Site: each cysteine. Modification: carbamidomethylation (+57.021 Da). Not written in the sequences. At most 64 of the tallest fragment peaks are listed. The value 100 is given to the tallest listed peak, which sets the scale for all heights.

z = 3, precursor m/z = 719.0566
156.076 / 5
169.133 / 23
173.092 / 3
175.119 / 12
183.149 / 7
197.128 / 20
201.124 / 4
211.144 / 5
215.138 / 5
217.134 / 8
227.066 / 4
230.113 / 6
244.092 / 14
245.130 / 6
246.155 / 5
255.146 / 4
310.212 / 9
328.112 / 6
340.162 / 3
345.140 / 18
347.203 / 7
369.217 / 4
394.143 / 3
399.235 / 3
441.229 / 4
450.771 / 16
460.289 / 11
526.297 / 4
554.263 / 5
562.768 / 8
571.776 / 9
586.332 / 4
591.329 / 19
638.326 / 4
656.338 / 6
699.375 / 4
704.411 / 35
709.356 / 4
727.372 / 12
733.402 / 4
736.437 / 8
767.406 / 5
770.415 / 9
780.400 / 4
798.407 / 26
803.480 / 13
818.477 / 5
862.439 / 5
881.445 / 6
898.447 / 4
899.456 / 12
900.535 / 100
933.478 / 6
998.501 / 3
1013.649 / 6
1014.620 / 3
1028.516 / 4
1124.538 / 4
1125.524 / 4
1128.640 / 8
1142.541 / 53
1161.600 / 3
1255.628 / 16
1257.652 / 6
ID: ELREQAATQDLPVLMLTAR
Confidence: 0.99
Elemental formula: C92H159N27O30S
Share of listed intensity explained: 82%
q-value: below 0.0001
Taxon: Ruegeria pomeroyi
Measured neutral mass: 2154.148 Da
Order not fixed by the main ion series: E1-R3, E4-Q5
Assigned peaks:
| m/z | ion |
|---|---|
| 169.133 | int(PV-CO) |
| 173.092 | int(AT) |
| 175.119 | y1+ |
| 183.149 | int(LP-CO) |
| 197.128 | int(PV) |
| 211.144 | int(LP) |
| 215.138 | a2+ |
| 230.113 | int(TQ) |
| 244.092 | int(QD) |
| 245.130 | int(LM) |
| 246.155 | y2+ |
| 310.212 | int(LPV) |
| 345.140 | int(TQD) |
| 347.203 | y3+ |
| 399.235 | b3+ |
| 441.229 | b8-H2O++ |
| 450.771 | y8++ |
| 460.289 | y4+ |
| 562.768 | b10-H2O++ |
| 571.776 | b10++ |
| 591.329 | y5+ |
| 638.326 | b5-H2O+ |
| 656.338 | b5+ |
| 699.375 | a6+ |
| 704.411 | y6+ |
| 709.356 | b6-H2O+ |
| 727.372 | b6+ |
| 770.415 | a7+ |
| 780.400 | b7-H2O+ |
| 798.407 | b7+ |
| 803.480 | y7+ |
| 881.445 | b8-H2O+ |
| 899.456 | b8+ |
| 900.535 | y8+ |
| 1124.538 | b10-H2O+ |
| 1125.524 | b10-NH3+ |
| 1128.640 | y10+ |
| 1142.541 | b10+ |
| 1255.628 | b11+ |

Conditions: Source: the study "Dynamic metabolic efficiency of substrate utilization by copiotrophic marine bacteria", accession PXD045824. The study's record names Alteromonas macleodii and Ruegeria pomeroyi DSS-3. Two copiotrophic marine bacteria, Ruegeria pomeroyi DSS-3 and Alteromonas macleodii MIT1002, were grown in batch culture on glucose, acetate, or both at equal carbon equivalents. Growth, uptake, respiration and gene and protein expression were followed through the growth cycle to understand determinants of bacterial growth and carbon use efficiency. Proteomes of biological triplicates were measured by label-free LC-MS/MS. Sample details: strain: DSS-3; material: cells; medium: acetate. Digestion protease: trypsin. Instrument = Orbitrap Fusion.